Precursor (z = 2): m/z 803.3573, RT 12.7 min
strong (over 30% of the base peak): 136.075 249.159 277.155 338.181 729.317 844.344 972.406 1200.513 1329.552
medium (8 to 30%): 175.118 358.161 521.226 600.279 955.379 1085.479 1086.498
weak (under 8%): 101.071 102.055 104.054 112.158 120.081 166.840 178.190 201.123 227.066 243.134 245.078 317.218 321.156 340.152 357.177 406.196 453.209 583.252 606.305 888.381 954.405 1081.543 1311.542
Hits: {"YLEDLQDEFDYR": "99%"}
PTMs: none | Elemental formula: C72H100N16O26 | Calculated mass: 1604.6995 Da | Error: +0.4 ppm | Share of listed intensity explained: 93% | Order taken from the database: Y1-L2
Marked peaks:
Q immonium: 101.071
E immonium: 102.055
F immonium: 120.081
Y immonium: 136.075
y1: 175.118
int. ED-H2O: 227.066
int. LE: 243.134
int. ED: 245.078
a2: 249.159
b2: 277.155
y2-NH3: 321.156
y2: 338.181
int. LED-H2O: 340.152
int. DLQ: 357.177
int. LED: 358.161
b3: 406.196
y3: 453.209
b4: 521.226
y4-NH3: 583.252
y4: 600.279
y5: 729.317
y6: 844.344
y7-H2O: 954.405
y7-NH3: 955.379
y7: 972.406
y8: 1085.479
y9: 1200.513
y10-H2O: 1311.542
y10: 1329.552

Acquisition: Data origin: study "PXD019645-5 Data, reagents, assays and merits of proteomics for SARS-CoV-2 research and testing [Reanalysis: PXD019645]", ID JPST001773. The protease used was trypsin. Data acquired on Orbitrap Fusion Lumos.